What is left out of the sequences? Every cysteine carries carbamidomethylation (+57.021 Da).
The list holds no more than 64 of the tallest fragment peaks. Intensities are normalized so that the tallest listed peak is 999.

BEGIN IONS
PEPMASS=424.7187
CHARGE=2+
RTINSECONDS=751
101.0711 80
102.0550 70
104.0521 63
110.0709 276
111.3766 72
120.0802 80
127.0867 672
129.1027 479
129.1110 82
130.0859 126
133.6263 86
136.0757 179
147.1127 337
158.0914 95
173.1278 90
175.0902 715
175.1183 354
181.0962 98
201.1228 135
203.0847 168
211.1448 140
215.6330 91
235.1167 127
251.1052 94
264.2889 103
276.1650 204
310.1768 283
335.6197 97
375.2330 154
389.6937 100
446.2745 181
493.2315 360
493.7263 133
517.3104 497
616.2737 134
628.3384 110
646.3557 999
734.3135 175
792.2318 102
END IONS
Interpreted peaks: 102.0550: imm(E); 104.0521: imm(M); 158.0914: y1-NH3; 173.1278: int. VT-CO; 175.0902: a2; 175.1183: y1; 201.1228: int. VT; 203.0847: b2; 276.1650: y2; 375.2330: y3; 446.2745: y4; 517.3104: y5; 628.3384: y6-H2O; 646.3557: y6
Putative peptide: AMEAAVTR (almost certain)
Modifications: none
Monoisotopic mass: 847.4222 Da
Matched intensity: 46%
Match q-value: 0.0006
Protein: Phosphoheptose isomerase (diaA, A0A085Q5A7)
Organism: Vibrio cholerae
Neutral mass: 847.423 Da

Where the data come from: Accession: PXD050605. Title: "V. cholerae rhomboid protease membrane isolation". Species of origin: Vibrio cholerae O1 biovar El Tor str. N16961. Digestion enzyme: trypsin. MS/MS acquired on Orbitrap Fusion Lumos.